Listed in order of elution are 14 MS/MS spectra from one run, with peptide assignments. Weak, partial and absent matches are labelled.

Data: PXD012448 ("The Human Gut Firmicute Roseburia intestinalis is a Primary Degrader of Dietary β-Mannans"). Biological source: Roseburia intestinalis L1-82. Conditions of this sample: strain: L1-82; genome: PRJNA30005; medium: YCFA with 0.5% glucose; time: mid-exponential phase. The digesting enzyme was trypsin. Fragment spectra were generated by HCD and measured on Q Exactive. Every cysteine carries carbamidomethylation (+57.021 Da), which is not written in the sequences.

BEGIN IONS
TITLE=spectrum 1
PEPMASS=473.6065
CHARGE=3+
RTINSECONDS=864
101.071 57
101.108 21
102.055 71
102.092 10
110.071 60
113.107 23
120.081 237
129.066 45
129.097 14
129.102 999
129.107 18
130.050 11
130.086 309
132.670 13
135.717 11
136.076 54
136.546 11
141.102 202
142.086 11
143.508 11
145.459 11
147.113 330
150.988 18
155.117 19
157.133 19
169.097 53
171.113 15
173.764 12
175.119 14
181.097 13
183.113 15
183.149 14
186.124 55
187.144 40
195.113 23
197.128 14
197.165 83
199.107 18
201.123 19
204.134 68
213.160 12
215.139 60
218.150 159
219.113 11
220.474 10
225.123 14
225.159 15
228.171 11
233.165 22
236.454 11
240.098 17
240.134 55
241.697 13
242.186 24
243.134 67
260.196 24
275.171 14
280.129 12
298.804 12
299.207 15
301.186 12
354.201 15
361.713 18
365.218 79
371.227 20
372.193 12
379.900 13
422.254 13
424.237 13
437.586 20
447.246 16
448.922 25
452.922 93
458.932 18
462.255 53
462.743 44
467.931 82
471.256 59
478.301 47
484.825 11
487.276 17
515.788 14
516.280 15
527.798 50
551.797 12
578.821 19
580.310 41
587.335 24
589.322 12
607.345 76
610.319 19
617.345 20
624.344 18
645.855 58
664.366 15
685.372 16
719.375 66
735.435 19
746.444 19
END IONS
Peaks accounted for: no assignments
Likeliest peptide: none found

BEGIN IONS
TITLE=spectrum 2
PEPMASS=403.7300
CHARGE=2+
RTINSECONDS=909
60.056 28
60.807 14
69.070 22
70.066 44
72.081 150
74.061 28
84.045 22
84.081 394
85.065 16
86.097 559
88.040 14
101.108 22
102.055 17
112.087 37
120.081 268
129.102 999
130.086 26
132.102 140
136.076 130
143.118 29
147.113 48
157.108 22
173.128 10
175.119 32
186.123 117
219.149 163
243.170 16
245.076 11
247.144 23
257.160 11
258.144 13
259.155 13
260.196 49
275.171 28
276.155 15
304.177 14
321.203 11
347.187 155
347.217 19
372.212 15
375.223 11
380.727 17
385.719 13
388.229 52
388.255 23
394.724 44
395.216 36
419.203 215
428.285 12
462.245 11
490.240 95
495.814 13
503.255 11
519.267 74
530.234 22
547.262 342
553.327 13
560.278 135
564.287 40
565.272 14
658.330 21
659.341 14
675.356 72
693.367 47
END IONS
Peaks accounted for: no assignments
Likeliest peptide: no reliable match

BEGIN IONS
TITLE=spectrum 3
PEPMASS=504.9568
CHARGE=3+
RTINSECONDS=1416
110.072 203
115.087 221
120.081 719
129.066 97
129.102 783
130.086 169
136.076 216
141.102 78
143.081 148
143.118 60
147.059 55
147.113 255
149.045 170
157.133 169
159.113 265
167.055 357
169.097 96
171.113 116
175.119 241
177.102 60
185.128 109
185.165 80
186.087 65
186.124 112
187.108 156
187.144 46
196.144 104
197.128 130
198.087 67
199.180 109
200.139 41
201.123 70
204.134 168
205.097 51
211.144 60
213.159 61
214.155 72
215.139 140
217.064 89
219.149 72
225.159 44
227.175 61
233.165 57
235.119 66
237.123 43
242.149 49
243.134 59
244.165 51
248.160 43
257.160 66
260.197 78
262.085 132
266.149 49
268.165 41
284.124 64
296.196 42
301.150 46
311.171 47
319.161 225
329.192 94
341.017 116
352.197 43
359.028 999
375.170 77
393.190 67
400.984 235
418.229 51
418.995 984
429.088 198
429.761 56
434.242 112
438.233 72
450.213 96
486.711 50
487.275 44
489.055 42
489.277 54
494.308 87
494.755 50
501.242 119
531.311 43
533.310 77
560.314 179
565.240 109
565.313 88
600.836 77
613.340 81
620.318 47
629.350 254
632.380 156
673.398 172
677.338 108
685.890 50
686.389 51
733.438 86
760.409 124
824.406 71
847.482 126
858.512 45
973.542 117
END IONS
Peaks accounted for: 175.119 [y1] | 565.313 [y10(2+)] | 600.836 [y11(2+)] | 242.149 [b2] | 257.160 [y4-NH3(2+)] | 494.308 [b5-H2O] | 214.155 [a2]
Likeliest peptide: QIAAKEGVGEKNIR, low, 45%; or another sequence or form, low, 55%

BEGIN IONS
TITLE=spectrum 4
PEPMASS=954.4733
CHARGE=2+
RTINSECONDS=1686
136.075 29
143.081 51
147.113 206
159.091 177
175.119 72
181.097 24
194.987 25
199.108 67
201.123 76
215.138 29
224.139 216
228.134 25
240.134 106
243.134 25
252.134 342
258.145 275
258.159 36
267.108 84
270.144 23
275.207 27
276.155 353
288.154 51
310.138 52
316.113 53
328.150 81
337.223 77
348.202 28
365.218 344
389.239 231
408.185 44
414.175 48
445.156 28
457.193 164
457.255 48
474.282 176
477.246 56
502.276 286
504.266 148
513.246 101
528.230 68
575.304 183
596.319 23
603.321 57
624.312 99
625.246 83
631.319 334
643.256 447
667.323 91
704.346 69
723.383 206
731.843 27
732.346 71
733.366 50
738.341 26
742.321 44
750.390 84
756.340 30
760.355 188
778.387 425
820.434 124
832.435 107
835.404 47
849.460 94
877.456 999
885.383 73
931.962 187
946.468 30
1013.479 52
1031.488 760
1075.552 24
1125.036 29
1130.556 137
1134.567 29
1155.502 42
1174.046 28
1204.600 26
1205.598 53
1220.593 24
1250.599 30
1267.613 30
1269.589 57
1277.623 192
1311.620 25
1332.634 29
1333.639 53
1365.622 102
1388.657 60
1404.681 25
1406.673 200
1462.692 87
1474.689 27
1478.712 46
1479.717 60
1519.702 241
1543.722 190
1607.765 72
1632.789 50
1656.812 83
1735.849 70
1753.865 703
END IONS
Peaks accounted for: 147.113 [y1] | 276.155 [y2] | 389.239 [y3] | 1388.657 [b12] | 1519.702 [b13] | 760.355 [b13(2+)] | 1632.789 [b14] | 258.145 [y2-H2O]
Likeliest peptide: CLLREMAEADAKMIEK, very low, 35%; or another sequence or form, moderate, 65%

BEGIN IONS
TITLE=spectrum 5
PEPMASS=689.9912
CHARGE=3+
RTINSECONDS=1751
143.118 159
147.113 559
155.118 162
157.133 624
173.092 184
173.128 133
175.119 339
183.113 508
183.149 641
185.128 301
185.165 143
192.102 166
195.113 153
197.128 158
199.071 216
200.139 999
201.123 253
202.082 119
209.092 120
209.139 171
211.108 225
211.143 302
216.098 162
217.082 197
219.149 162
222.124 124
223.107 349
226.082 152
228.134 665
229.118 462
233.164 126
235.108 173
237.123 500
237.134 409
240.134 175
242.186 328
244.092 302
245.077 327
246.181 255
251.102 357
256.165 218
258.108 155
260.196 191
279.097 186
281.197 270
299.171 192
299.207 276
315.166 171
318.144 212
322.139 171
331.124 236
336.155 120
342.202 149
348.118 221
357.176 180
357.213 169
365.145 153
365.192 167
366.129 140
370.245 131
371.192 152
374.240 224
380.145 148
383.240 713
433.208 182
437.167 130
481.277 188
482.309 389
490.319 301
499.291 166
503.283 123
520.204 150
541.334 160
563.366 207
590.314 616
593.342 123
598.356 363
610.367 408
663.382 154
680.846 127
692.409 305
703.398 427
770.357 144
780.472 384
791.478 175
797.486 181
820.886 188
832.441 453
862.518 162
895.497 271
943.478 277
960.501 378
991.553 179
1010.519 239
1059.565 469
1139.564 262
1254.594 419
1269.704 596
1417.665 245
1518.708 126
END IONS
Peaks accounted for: no assignments
Likeliest peptide: no reliable match

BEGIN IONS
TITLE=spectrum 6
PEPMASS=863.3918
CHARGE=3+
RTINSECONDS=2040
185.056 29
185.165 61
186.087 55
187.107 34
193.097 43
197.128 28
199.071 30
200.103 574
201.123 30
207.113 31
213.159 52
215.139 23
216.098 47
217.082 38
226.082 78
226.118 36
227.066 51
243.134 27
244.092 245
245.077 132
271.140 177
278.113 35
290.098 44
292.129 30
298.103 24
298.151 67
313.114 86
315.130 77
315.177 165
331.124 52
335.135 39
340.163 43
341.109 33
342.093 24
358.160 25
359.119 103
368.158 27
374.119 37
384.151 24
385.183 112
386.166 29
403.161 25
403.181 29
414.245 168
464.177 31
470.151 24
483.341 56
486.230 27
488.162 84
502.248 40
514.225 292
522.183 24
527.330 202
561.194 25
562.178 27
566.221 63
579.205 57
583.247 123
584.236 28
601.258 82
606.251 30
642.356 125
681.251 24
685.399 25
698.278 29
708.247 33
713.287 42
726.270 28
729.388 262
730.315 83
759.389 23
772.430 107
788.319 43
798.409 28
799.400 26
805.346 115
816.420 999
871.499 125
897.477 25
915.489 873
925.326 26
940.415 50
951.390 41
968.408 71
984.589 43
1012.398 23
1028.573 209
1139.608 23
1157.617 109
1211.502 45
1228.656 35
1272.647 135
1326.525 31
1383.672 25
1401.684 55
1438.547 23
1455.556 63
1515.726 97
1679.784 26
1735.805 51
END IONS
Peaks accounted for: no assignments
Likeliest peptide: no confident match

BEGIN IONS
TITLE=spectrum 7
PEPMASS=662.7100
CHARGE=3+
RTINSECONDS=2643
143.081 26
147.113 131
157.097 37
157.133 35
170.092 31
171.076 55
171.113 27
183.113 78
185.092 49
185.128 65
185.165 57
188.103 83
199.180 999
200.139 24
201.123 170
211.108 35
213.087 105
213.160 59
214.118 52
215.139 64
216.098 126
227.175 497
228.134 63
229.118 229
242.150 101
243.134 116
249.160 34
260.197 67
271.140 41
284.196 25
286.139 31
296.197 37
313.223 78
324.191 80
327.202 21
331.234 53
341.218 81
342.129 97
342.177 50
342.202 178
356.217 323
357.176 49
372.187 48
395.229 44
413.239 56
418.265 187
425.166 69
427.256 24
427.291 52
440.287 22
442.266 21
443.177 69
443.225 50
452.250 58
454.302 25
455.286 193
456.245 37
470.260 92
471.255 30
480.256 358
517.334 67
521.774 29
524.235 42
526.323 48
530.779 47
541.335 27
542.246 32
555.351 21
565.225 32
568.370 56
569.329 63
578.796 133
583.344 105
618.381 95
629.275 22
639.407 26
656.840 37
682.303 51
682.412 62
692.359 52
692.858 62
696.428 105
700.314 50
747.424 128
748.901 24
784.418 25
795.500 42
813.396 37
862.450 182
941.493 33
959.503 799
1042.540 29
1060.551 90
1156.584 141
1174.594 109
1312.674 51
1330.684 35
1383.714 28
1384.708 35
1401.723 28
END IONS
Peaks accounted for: no assignments
Likeliest peptide: not identified

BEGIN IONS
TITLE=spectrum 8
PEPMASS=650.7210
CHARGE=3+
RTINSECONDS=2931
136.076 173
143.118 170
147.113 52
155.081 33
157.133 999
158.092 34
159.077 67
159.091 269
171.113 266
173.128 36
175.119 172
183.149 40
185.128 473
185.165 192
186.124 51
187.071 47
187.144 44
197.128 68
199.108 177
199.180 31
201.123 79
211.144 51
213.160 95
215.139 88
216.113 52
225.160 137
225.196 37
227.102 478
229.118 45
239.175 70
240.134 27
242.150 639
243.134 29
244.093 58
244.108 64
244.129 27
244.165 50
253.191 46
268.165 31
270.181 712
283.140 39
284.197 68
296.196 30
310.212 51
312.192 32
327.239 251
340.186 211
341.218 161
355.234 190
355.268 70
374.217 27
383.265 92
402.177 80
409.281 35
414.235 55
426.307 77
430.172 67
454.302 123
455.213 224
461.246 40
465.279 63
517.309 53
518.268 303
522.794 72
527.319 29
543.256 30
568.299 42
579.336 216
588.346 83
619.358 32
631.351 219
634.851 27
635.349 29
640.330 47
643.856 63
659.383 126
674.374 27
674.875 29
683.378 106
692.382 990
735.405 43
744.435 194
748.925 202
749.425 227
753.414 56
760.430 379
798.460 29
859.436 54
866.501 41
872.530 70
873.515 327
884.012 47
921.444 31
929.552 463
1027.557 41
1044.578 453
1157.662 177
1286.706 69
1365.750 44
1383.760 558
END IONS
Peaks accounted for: 175.119 [y1] | 374.217 [y3] | 461.246 [y4] | 518.268 [y5] | 631.351 [y6] | 744.435 [y7] | 872.530 [y8] | 929.552 [y9] | 465.279 [y9(2+)] | 185.128 [b2] | 242.150 [b3] | 355.234 [b4] | 454.302 [b5] | 158.092 [y1-NH3] | 634.851 [y12-NH3(2+)] | 1365.750 [y13-NH3] | 683.378 [y13-NH3(2+)] | 157.133 [a2] | 327.239 [a4] | 426.307 [a5] | 270.181 [int GLV] | 284.197 [int IGL] | 310.212 [int VIP] | 340.186 [int IPE] | 355.268 [int KLI] | 383.265 [int IGLV] | 635.349 [y12-NH3(2+) M+1]
Likeliest peptide: AIGLVIPELNGKLIGSAQR picked at isotope +1, high, 90%

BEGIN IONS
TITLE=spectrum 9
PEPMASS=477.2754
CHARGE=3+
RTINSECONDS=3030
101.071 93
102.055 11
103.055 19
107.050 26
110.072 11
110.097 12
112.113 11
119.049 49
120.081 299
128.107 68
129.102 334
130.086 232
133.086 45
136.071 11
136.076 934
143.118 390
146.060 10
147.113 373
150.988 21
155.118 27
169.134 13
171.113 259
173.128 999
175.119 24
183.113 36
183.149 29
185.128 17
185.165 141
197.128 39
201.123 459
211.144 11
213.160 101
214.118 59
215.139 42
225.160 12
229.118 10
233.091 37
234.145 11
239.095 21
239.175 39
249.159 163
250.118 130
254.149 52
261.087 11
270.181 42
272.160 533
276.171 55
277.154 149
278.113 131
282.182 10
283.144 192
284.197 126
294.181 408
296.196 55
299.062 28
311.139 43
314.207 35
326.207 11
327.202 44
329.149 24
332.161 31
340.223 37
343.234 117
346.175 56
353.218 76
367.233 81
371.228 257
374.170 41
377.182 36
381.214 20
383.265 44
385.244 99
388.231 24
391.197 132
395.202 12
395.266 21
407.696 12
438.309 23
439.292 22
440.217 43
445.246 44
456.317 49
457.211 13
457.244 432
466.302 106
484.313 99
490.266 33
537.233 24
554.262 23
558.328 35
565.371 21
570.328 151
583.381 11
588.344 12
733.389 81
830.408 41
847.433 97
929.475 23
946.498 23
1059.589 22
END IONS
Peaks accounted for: no assignments
Likeliest peptide: no reliable match

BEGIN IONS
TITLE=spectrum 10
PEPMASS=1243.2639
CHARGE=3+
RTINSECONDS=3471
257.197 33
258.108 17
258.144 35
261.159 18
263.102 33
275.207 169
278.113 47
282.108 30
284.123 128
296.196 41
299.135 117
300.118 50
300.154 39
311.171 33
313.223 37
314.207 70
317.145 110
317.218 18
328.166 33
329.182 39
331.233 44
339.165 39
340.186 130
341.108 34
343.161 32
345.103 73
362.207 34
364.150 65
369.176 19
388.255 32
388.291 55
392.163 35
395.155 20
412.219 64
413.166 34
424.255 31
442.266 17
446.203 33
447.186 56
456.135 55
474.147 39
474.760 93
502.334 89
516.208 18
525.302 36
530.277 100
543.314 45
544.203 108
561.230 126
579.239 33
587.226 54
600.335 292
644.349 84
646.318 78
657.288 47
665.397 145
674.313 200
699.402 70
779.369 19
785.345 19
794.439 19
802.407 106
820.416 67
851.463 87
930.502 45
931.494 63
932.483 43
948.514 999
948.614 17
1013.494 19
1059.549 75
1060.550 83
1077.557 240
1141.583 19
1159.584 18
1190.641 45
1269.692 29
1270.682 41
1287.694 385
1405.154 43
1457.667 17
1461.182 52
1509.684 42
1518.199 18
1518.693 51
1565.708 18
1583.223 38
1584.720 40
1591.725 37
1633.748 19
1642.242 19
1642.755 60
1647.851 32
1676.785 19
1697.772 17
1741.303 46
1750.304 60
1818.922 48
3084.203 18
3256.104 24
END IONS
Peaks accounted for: no assignments
Likeliest peptide: not identified

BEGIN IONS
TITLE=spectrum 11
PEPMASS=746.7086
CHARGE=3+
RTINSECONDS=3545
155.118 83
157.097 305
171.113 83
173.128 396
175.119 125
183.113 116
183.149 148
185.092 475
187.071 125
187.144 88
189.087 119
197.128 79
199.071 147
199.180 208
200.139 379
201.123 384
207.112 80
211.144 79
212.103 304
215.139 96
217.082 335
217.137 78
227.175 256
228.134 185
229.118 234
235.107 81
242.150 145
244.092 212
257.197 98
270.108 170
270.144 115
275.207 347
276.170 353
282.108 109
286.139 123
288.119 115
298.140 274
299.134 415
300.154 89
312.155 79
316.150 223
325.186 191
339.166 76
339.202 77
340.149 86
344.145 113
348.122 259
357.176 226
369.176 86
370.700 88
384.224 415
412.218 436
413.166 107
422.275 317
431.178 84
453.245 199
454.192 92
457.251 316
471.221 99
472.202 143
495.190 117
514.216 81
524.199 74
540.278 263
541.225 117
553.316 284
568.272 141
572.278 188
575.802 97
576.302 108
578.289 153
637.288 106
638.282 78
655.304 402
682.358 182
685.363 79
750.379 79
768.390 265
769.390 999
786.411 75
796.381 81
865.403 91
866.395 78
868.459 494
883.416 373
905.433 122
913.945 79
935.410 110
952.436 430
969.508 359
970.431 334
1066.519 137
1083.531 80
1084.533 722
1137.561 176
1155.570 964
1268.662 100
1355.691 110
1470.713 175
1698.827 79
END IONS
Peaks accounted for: no assignments
Likeliest peptide: unassigned

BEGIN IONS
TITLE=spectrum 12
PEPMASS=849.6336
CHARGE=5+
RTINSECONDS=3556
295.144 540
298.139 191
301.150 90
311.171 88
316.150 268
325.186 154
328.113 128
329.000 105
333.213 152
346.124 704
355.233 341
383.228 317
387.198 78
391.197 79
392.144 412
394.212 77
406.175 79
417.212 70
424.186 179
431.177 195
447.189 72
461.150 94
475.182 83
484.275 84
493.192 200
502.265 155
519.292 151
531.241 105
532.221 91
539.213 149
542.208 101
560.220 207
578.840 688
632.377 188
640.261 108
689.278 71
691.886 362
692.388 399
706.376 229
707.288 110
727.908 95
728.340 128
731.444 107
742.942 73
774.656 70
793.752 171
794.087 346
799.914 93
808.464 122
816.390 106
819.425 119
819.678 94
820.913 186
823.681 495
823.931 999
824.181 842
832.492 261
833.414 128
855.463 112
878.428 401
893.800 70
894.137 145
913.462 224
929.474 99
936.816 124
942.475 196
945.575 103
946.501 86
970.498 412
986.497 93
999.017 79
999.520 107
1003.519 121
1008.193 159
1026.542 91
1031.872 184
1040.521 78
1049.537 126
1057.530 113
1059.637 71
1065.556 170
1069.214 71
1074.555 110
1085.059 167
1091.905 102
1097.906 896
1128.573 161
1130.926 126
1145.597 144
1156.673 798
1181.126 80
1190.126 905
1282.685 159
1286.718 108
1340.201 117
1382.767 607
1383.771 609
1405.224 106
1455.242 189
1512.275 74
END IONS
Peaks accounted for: no assignments
Likeliest peptide: not identified

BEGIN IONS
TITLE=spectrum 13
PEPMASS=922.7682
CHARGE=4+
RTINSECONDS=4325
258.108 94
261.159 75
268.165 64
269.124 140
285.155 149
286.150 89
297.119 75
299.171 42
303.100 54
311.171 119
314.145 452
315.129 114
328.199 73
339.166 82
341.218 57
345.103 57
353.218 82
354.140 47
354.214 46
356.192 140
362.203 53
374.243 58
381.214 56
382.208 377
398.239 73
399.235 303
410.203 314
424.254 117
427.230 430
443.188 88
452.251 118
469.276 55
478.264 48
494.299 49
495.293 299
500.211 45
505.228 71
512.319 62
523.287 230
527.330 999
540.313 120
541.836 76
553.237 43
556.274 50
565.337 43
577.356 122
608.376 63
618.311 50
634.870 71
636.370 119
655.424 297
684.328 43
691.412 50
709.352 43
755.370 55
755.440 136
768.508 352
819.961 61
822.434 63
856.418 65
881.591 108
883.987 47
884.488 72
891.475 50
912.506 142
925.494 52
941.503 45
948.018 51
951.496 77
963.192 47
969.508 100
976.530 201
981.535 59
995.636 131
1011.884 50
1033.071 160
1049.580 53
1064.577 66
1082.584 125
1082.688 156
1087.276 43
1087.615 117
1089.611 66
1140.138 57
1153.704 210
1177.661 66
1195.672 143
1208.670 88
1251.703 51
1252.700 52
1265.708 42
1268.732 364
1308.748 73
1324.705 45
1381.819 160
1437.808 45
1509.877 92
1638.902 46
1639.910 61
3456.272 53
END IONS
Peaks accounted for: no assignments
Likeliest peptide: none found

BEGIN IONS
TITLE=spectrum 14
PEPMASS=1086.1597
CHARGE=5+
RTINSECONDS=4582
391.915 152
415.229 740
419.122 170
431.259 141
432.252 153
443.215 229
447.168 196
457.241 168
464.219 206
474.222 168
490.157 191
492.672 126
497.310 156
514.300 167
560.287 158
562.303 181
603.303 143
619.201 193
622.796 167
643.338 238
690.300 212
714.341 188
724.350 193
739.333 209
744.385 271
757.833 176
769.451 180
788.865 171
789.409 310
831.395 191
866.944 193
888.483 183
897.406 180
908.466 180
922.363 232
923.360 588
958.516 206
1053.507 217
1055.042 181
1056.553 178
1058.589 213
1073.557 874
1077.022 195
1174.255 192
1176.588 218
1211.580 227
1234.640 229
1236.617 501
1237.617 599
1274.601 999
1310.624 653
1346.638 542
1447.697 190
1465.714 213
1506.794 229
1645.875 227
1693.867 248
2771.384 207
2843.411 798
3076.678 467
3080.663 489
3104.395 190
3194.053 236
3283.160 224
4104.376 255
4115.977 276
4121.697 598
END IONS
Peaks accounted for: no assignments
Likeliest peptide: not identified